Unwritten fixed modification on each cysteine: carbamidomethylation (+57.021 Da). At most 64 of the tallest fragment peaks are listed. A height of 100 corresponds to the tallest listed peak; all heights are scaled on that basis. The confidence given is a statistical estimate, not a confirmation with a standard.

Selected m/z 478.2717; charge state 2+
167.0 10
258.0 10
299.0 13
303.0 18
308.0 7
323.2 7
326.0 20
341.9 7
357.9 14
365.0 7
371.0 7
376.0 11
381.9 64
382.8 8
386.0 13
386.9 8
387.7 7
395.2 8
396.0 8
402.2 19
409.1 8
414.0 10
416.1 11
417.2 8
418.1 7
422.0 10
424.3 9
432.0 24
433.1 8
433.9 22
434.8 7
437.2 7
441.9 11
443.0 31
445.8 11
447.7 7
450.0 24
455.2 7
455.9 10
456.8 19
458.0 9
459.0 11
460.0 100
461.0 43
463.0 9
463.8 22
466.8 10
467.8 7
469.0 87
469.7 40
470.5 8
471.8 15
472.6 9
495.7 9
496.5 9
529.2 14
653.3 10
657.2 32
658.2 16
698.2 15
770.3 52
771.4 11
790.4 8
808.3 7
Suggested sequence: NALQLLHF - 98%
Formula: C45H70N12O11
Precursor mass error: +0.2 ppm
Explained intensity: 26%
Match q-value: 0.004
From protein: Non-specific ribonucleoside hydrolase RihC (rihC, Q8XA41)
Residues: 48-55
Neutral mass: 954.529 Da
Termini: one end was not made by the enzyme
Explained peaks: b3 at 299.0; y2 at 303.0; b4-H2O at 409.1; y3 at 416.1; parent-H2O++ at 469.0; y4 at 529.2; b6 at 653.3; y5 at 657.2; y5 M+1 at 658.2; y6 at 770.3; y6 M+1 at 771.4; b7 at 790.4

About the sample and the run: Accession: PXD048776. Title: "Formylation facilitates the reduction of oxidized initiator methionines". Derived from Escherichia coli. Recorded for this sample: method: C18 nanoLC, Orbitrap Fusion Lumos, positive mode, DDA CID. Protease used: trypsin. Fragmented by CID. MS2 resolution: low (0.5 m/z tolerance).